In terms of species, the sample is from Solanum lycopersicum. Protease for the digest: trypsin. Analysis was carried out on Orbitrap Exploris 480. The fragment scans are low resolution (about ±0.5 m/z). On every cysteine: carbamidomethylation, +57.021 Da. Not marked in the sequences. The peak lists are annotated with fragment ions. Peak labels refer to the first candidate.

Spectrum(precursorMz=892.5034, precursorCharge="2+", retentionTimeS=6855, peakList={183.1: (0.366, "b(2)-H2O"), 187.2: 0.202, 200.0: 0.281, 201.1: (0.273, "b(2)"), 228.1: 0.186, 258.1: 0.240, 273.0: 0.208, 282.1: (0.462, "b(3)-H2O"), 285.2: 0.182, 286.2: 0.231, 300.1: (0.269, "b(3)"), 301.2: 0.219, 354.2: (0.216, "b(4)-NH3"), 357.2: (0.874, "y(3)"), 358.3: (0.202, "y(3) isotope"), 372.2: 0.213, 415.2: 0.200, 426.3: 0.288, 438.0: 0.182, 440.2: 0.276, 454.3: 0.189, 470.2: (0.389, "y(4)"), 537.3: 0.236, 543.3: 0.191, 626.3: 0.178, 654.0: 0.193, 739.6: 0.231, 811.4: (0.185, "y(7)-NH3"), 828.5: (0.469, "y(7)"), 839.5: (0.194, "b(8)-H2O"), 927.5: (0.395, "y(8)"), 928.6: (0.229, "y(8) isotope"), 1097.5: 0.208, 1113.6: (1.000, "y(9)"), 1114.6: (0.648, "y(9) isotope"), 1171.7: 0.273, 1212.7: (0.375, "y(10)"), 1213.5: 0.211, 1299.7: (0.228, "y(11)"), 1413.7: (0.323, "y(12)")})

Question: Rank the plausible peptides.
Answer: {"LSVANSVWVEQTLPLK": "99%"}

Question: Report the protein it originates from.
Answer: Serpin domain-containing protein (LOC112940027, A0A3Q7GAG7), residues 94 to 109.

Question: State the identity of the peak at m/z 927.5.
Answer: Assignment for m/z 927.5: y(8), i.e. the last 8 residues (VEQTLPLK), charge 1+.